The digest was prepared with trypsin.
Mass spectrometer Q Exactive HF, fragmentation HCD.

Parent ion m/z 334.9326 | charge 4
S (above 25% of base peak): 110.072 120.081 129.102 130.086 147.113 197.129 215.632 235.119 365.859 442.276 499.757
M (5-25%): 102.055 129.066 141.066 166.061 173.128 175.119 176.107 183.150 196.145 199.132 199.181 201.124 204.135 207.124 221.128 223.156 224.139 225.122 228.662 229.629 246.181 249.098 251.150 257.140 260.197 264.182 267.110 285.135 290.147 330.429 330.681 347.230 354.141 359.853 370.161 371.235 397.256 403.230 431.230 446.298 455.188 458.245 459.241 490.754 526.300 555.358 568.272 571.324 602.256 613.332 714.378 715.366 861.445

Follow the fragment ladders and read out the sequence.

Precursor m/z 334.9326 at 4+ works out to 1335.701 Da neutral mass.

The y series goes from the C-terminus, and its starting value is water plus a proton (19.018):
y1 147.113: +128.095 = K
y2 260.197: +113.084 = L/I
y3 397.256: +137.059 = H
y4 526.300: +129.044 = E
y5 613.332: +87.032 = S
y6 714.378: +101.046 = T
y7 861.445: +147.067 = F
What is left from the last y ion to MH+: 475.26 = a gap that this step does not resolve

These singly charged ions give only part of the sequence: [475.26 Da]FTSEHLK. Any L could be I.

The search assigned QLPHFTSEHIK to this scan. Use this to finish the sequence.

- QLPH: calculated 475.254, observed 475.26
Total: 1335.694 Da calculated, 1335.701 Da from the precursor.

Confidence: near certain
Peak identities: 102.055: imm(E), 110.072: imm(H), 120.081: imm(F), 129.102: y1-H2O, 130.086: y1-NH3, 147.113: y1, 176.107: y4^3, 199.132: y3^2, 207.124: int PH-CO, 223.156: int HI-CO, 224.139: b2-H2O, 225.122: b2-NH3, 229.629: b4-H2O^2, 235.119: int PH, 249.098: int EH-H2O, 251.150: int HI, 257.140: int HF-CO, 260.197: y2, 267.110: int EH, 285.135: int HF, 330.429: precursor-H2O^4, 330.681: precursor-H2O^4 isotope, 354.141: int SEH, 365.859: y9^3, 397.256: y3, 431.230: y7^2, 455.188: int TSEH, 490.754: y8-H2O^2, 499.757: y8^2, 526.300: y4, 613.332: y5, 714.378: y6, 861.445: y7